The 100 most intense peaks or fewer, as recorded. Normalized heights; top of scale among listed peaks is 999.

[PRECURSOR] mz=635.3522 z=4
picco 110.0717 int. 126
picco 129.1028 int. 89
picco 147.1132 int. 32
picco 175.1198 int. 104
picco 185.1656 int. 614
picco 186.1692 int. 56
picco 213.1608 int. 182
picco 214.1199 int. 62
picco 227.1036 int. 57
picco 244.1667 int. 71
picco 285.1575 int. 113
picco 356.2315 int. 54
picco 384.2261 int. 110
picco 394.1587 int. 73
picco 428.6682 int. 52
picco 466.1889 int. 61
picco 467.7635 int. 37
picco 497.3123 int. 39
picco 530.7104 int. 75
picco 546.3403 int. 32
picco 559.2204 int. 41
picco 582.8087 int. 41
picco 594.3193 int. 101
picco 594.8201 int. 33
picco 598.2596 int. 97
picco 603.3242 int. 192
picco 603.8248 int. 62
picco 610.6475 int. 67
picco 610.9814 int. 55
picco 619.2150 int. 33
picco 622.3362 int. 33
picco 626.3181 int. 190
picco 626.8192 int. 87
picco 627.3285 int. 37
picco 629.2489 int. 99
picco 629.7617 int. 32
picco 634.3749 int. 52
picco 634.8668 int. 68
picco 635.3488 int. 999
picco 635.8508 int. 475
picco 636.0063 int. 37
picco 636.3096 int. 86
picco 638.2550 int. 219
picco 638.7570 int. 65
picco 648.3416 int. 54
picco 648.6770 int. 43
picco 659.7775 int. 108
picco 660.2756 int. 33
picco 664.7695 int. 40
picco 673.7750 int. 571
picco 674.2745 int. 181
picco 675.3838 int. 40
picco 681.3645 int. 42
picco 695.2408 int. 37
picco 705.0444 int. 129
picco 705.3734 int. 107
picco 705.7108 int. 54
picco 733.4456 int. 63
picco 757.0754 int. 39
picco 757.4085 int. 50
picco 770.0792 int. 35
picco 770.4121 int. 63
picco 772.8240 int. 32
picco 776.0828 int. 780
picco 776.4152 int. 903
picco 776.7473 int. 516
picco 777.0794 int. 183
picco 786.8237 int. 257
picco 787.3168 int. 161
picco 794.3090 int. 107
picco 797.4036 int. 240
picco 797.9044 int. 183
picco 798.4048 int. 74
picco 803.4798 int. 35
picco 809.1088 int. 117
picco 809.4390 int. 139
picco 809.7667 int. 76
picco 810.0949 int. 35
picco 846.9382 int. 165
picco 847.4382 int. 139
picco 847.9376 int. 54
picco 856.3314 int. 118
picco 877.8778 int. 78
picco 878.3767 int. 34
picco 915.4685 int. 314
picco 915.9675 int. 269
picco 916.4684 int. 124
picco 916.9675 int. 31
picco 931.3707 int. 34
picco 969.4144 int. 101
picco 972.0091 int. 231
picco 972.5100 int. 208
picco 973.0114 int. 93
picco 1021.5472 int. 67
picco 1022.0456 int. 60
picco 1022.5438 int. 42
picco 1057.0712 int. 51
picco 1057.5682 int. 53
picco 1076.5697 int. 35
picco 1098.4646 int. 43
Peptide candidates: {"LVGGVAVIHVGAATETEMKEKKDR": "high"}
Modifications: none | Error: +6.3 ppm | From protein: Chaperonin GroEL (groEL, Q72AL6) | Taxon: Nitratidesulfovibrio vulgaris | Precursor neutral mass: 2537.380 Da | Order not shown by the fragments: G4-V5, G11-E15, T16-E17, K21-D23
Fragment ions:
635.35: p⁴⁺
776.42: y22³⁺ isotope
776.08: y22³⁺
185.17: a2
776.75: y22³⁺ 2nd isotope
915.47: y16²⁺
915.97: y16²⁺ isotope
797.40: y14²⁺
972.01: y17²⁺
972.51: y17²⁺ isotope
777.08: y22³⁺ 3rd isotope
797.90: y14²⁺ isotope
213.16: b2
846.94: y15²⁺
809.44: y23³⁺ isotope
847.44: y15²⁺ isotope
705.04: y19³⁺
110.07: imm H
916.47: y16²⁺ 2nd isotope
809.11: y23³⁺
285.16: GGVA internal
705.37: y19³⁺ isotope
175.12: y1
973.01: y17²⁺ 2nd isotope
809.77: y23³⁺ 2nd isotope
798.40: y14²⁺ 2nd isotope
610.65: y16³⁺
1021.55: y18²⁺
214.12: VGG internal
1022.05: y18²⁺ isotope
186.17: a2 isotope
610.98: y16³⁺ isotope
847.94: y15²⁺ 2nd isotope
705.71: y19³⁺ 2nd isotope
648.34: y17³⁺
1057.57: y19²⁺ isotope
1057.07: y19²⁺
757.41: y21³⁺ isotope
648.68: y17³⁺ isotope
681.36: y18³⁺
1022.54: y18²⁺ 2nd isotope
582.81: y9²⁺
675.38: y5
497.31: b6
757.08: y21³⁺
467.76: y7²⁺
810.09: y23³⁺ 3rd isotope
803.48: y6
546.34: y4
916.97: y16²⁺ 3rd isotope

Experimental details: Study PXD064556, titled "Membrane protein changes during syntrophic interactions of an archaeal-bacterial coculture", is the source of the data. The study's record names Nitratidesulfovibrio vulgaris str. Hildenborough and Methanococcus maripaludis S2. The sample: material: whole cells; medium: CCMA medium, anaerobic, 37 °C; time: stationary phase. Proteins were digested with trypsin. Spectra from Orbitrap Exploris 480, fragmentation method HCD.